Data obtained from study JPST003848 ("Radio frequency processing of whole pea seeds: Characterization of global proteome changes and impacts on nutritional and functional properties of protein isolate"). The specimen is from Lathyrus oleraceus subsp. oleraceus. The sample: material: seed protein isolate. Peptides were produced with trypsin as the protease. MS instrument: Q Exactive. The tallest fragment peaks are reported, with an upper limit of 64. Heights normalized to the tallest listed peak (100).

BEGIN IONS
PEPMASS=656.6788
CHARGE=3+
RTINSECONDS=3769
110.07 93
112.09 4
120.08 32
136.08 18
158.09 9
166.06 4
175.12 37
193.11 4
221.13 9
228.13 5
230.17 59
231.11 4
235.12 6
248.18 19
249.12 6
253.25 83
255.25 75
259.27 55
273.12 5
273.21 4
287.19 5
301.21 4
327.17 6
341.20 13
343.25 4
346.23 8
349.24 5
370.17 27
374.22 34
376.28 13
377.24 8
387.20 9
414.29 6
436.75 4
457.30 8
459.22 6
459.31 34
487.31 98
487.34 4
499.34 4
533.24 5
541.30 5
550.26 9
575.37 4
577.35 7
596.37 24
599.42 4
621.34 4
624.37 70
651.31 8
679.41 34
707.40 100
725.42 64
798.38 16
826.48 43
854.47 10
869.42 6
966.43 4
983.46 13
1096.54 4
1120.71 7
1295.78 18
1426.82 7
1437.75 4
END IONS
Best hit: [+229.1629]-GSLHTFLNAFTYPDR
Probability correct: 99%
Mods: a TMT 6/10/11-plex tag on the N-terminus | Molecular formula: C88[13C]4H135N22[15N]O25 | Error: +2.1 ppm | Share of listed intensity explained: 64% | Backbone bonds with an ion: 13 of 14 | Protein: Peptidase M16C associated domain-containing protein (KIW84_046508, A0A9D4XR61) | Protein's organism: Pisum sativum | Residues whose order the peaks leave open: P13-D14
Labelled peaks: 707.40 (b5-H2O), 487.31 (b3), 110.07 (immonium H), 624.37 (b4), 725.42 (b5), 230.17 (intact tag), 175.12 (y1), 459.31 (a3), 374.22 (b2), 120.08 (immonium F), 370.17 (y3-NH3), 596.37 (a4), 136.08 (immonium Y), 798.38 (y6), 983.46 (y8), 854.47 (b6-H2O), 158.09 (y1-NH3), 221.13 (int. TF-CO), 550.26 (y4), 387.20 (y3), 346.23 (a2), 651.31 (y5), 249.12 (int. TF), 869.42 (y7), 273.12 (y2-NH3), 228.13 (int. LN), 287.19 (b1), 541.30 (b8-H2O(2+)), 533.24 (y4-NH3), 966.43 (y8-NH3), 1096.54 (y9), 231.11 (int. TF-H2O), 436.75 (b6(2+)), 112.09 (immonium R-NH3)